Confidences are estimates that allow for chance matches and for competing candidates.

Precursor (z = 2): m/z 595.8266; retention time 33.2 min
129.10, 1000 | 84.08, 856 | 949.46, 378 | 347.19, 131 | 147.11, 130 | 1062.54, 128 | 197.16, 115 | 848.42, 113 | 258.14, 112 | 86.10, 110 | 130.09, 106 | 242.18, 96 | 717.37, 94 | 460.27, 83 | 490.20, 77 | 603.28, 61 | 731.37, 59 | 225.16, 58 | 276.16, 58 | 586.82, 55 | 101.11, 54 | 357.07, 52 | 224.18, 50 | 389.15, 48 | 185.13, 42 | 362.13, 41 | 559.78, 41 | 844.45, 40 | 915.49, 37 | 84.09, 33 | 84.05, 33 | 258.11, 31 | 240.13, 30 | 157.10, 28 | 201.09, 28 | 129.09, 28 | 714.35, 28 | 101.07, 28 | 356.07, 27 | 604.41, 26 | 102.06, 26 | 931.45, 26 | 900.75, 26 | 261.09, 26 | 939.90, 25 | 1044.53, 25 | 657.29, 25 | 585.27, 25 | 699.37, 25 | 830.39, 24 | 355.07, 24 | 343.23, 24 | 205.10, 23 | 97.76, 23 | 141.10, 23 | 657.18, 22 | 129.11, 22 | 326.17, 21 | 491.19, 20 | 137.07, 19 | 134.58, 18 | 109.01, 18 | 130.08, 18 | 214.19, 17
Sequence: KLTMEQIAEK, probability 0.99
Mods: none
Monoisotopic mass: 1189.6377 Da
Mass error: +0.8 ppm
Explained intensity: 81%
Bonds covered: 8 of 9
Order taken from the database: E5-Q6
Assignments: 84.05 = E-H2O immonium, 84.08 = K-NH3 immonium, 86.10 = L/I immonium, 101.07 = Q immonium, 101.11 = a1, 102.06 = E immonium, 129.10 = y1-H2O, 130.09 = y1-NH3, 147.11 = y1, 214.19 = a2, 224.18 = b2-H2O, 225.16 = b2-NH3, 242.18 = b2, 258.14 = y2-H2O, 276.16 = y2, 343.23 = b3, 347.19 = y3, 362.13 = TME internal, 389.15 = MEQ internal, 460.27 = y4, 490.20 = TMEQ internal, 586.82 = prec-H2O²⁺, 699.37 = y6-H2O, 714.35 = b6-NH3, 717.37 = y6, 731.37 = b6, 844.45 = b7, 848.42 = y7, 915.49 = b8, 931.45 = y8-H2O, 949.46 = y8, 1044.53 = b9, 1062.54 = y9

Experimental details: Species of origin: Homo sapiens. Experimental condition: material: primary CD4 T cells; extract: anti-PKCθ immunoprecipitation. Digest: trypsin.